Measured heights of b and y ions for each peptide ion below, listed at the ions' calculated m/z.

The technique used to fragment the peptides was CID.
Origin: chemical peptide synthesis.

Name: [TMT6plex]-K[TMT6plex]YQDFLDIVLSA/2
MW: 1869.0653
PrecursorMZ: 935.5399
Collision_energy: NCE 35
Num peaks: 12
627.368 3 b6^2
684.882 60 b7^2
741.424 59 b8^2
790.958 100 b9^2
847.500 62 b10^2
877.503 2 y8
891.016 16 b11^2
993.577 5 b4
1253.729 2 b6
1368.756 2 b7
1481.840 2 b8
1580.909 1 b9

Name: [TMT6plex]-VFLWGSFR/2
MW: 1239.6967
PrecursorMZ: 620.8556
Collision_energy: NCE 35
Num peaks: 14
175.119 2 y1
322.187 4 y2
329.239 40 b1
409.219 3 y3
466.241 17 y4
476.307 33 b2
589.391 52 b3
652.320 27 y5
765.404 23 y6
775.470 28 b4
832.492 25 b5
912.473 100 y7
919.524 32 b6
1066.592 13 b7

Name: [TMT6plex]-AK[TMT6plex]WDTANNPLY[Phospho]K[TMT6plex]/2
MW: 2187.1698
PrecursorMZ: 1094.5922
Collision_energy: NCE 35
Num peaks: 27
376.276 12 y1
619.305 10 y2
658.465 15 b2
672.824 1 y9^2
680.375 5 b8^2
728.901 4 b9^2
732.389 4 y3
785.443 7 b10^2
829.442 46 y4
844.545 12 b3
906.958 6 b11^2
943.485 13 y5
944.492 13 y11^2
959.571 100 b4
1057.528 12 y6
1060.619 9 b5
1128.565 8 y7
1131.656 19 b6
1229.613 57 y8
1245.699 19 b7
1344.640 9 y9
1359.742 38 b8
1456.795 2 b9
1530.719 8 y10
1569.879 8 b10
1812.909 5 b11
1887.977 1 y11

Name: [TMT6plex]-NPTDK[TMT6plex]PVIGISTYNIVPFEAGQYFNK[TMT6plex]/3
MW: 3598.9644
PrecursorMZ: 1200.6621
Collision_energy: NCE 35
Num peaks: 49
376.276 10 y1
490.319 6 y2
507.803 1 b5^2
528.787 1 y7^2
605.863 3 b7^2
637.387 4 y3
657.341 20 b4
662.405 5 b8^2
690.916 6 b9^2
715.369 7 y10^2
747.458 7 b10^2
764.904 3 y11^2
790.974 8 b11^2
800.450 4 y4
821.446 2 y12^2
841.498 5 b12^2
923.030 13 b13^2
928.509 2 y5
980.051 49 b14^2
985.530 9 y6
1014.598 8 b5
1036.593 75 b15^2
1054.039 1 y16^2
1056.568 13 y7
1086.127 100 b16^2
1110.581 2 y17^2
1111.651 4 b6
1134.654 3 b17^2
1139.091 3 y18^2
1185.610 7 y8
1210.720 3 b7
1272.709 2 b19^2
1308.228 11 b20^2
1323.804 7 b8
1332.679 6 y9
1336.739 2 b21^2
1400.768 3 b22^2
1429.731 93 y10
1472.323 14 y22^2
1482.300 2 b23^2
1493.909 2 b10
1528.800 20 y11
1529.836 11 y23^2
1555.834 3 b24^2
1612.855 4 b25^2
1628.887 4 y25^2
1641.884 3 y12
1755.927 2 y13
1845.052 1 b13

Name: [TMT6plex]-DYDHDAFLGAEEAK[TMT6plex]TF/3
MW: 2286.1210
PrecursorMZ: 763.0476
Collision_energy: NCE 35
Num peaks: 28
345.197 8 b1
380.677 3 b4^2
438.190 30 b5^2
473.709 47 b6^2
547.243 68 b7^2
597.832 8 y9^2
603.785 68 b8^2
623.287 15 b3
624.392 38 y3
632.296 75 b9^2
667.814 47 b10^2
671.366 5 y10^2
695.429 35 y4
706.885 5 y11^2
732.336 100 b11^2
796.857 95 b12^2
824.472 33 y5
832.375 83 b13^2
875.373 8 b5
946.410 8 b6
953.514 33 y6
1011.004 3 b14^2
1024.551 18 y7
1081.573 50 y8
1093.479 10 b7
1194.657 10 y9
1206.563 8 b8
1341.725 3 y10

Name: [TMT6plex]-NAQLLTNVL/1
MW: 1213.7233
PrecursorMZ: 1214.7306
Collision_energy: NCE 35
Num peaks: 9
344.213 1 b1
415.250 3 b2
543.309 14 b3
656.393 22 b4
769.477 27 b5
870.525 21 b6
871.525 1 y8
984.568 40 b7
1083.636 100 b8